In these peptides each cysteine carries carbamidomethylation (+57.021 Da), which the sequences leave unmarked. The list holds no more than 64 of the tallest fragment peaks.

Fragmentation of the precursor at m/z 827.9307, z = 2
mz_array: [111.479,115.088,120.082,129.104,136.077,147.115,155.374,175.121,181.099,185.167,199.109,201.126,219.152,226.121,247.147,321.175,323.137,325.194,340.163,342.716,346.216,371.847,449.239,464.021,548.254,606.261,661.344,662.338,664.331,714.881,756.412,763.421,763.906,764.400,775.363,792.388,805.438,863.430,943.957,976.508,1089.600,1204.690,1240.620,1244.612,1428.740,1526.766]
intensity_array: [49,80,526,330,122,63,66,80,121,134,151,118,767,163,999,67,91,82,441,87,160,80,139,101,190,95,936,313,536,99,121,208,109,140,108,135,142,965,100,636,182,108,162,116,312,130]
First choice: EPPQNLIAQSQSGTGK
Reliability: almost certain
Chemical formula: C69H115N21O26
Precursor error: +8.8 ppm
Matched intensity: 48%
Residues the ladder does not order: E1-P2, P3-N5, S10-Q11, S12-G15
Peaks accounted for:
129.104 → y1-H2O
147.115 → y1
199.109 → a2
340.163 → internal PQN
449.239 → y5
548.254 → b5-H2O
661.344 → b6-H2O
664.331 → y7
714.881 → y14^2
775.363 → y8-NH3
792.388 → y8
863.430 → y9
976.508 → y10
1089.600 → y11
1428.740 → y14

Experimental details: This sample is of Homo sapiens origin. Which fragmentation method? HCD.